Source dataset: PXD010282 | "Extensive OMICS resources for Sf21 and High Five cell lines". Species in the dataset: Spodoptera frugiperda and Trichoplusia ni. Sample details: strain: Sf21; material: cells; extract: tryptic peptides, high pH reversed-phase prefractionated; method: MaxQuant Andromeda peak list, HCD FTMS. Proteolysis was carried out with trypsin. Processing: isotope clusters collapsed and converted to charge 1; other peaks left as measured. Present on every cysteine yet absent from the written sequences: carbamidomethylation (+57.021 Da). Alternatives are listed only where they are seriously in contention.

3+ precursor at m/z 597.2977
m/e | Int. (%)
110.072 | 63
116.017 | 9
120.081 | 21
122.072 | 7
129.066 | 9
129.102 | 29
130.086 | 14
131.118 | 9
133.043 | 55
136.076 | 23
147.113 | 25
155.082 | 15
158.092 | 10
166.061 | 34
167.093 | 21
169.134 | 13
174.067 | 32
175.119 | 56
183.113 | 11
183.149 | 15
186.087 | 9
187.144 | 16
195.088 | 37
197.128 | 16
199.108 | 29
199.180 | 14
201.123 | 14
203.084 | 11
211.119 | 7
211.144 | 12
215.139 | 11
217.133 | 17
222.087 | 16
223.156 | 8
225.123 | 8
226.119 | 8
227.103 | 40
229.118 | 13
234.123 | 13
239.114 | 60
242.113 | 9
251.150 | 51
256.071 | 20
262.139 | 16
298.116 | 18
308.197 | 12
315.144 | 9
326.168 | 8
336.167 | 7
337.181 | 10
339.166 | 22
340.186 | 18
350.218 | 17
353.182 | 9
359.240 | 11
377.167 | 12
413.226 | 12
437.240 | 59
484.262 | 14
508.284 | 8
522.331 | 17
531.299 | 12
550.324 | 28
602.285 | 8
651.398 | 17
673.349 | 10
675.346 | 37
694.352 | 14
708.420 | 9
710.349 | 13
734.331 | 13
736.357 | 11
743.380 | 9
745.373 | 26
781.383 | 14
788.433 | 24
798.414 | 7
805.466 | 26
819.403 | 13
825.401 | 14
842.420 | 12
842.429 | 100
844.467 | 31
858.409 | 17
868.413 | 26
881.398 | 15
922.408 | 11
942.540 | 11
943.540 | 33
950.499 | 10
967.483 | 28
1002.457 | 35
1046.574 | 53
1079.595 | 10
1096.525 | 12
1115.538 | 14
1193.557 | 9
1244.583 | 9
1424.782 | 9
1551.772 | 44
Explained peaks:
y1 +R	175.119
y3 +TH	413.226
y4 +A	484.262
y6 +FN	745.373
y7 +P	842.429
y8 +C	1002.457
y9 +I	1115.538
y10 +E	1244.583
y13 +PPL	1551.772
b2 +TH	239.114
b3 +P	336.167
b6 +PLE	675.346
b7 +I	788.433
y1-NH3	158.092
y4-NH3^2	234.123
y7-NH3	825.401
a2	211.119
int PPL	308.197
int PLE	340.186
int PPLE	437.240
int PPLEI	550.324
int PPLEIC	710.349
imm H	110.072
imm F	120.081
imm C(cam)	133.043
ID: THPPLEICPFNATHR
Match probability: 99%
Formula: C79H120N24O22S; Share of listed intensity explained: 38%; Bond coverage: 10 of 14; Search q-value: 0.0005; From protein: Gametocyte-specific factor 1-like (LOC118278652, A0A2H1VM90); Observed mass: 1788.871 Da; Residues whose order the peaks leave open: T1-H2, P4-L5, F10-N11, T13-H14